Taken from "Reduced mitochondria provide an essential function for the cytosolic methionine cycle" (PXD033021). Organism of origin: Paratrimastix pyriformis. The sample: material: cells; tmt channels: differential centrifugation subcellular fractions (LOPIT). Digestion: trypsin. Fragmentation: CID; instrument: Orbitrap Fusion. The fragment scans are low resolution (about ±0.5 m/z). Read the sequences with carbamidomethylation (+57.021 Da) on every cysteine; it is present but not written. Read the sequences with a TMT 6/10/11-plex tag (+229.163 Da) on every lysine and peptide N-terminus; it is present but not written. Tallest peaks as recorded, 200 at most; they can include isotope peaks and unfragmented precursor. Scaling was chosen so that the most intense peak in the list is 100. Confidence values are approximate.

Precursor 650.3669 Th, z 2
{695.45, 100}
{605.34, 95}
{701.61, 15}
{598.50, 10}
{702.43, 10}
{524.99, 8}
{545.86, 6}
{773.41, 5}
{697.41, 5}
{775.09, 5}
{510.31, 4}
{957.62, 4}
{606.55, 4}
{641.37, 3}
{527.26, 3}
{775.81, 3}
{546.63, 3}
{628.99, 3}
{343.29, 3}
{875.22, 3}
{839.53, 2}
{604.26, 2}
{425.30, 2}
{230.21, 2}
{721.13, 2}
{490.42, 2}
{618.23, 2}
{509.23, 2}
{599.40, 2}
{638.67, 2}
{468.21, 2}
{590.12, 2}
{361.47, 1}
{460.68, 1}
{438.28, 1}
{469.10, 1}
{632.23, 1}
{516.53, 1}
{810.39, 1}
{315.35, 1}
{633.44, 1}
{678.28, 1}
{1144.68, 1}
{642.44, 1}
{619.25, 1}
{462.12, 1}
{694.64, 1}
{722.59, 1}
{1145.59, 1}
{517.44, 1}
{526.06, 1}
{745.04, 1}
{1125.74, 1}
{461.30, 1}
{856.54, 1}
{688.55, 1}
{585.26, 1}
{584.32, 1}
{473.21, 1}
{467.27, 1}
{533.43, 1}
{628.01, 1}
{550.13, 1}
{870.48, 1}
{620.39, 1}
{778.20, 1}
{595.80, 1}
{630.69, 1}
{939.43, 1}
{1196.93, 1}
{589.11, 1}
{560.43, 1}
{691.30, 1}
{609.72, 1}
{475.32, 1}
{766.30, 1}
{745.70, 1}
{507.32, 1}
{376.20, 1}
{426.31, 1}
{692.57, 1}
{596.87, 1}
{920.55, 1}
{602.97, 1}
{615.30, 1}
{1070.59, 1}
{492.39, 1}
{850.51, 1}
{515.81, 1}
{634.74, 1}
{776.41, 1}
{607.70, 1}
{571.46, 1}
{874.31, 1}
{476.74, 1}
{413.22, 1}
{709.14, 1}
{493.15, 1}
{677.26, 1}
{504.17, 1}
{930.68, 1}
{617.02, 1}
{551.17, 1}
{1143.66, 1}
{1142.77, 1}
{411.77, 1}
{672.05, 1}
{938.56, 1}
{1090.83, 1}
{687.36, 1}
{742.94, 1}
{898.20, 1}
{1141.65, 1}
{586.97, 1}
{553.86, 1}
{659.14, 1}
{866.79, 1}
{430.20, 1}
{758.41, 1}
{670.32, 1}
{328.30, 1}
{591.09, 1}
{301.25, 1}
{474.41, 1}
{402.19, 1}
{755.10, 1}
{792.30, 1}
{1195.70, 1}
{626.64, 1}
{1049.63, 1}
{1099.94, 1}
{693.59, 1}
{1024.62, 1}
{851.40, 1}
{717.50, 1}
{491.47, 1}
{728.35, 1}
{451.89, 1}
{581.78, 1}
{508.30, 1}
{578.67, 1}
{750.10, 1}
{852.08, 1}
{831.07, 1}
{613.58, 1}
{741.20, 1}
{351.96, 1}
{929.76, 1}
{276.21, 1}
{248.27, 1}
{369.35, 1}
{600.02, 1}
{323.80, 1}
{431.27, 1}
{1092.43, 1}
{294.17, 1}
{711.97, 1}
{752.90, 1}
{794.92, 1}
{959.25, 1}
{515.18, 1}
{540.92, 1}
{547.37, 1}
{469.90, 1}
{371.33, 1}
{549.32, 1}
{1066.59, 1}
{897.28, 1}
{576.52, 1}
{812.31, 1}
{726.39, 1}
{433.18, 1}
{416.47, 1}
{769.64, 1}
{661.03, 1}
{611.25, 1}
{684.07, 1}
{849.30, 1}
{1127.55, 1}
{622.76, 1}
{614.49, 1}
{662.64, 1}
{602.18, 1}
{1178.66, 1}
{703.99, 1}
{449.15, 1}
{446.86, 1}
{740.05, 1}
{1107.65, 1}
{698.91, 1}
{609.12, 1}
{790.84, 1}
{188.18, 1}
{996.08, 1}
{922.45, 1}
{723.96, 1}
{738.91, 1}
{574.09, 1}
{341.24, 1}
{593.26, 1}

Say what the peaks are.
[(343.29, "b1"), (490.42, "b2"), (491.47, "b2+i"), (510.31, "y5-NH3"), (527.26, "y5"), (598.50, "y6"), (599.40, "y6+i"), (605.34, "b3"), (641.37, "prec-H2O²⁺"), (695.45, "y7"), (702.43, "b4"), (773.41, "b5"), (957.62, "y9")]

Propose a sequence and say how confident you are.
IFDPAPPGTR
Conf.: 0.99
Other candidates: none

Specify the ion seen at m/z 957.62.
m/z 957.62 is due to y9, that is, the last 9 residues (FDPAPPGTR), charge 1+.

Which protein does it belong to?
RNA helicase (PAPYR_216, A0ABQ8UV61), residues 761 to 770.

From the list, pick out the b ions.
b1, b2, b3, b4 and b5.

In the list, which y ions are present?
y5, y6, y7 and y9.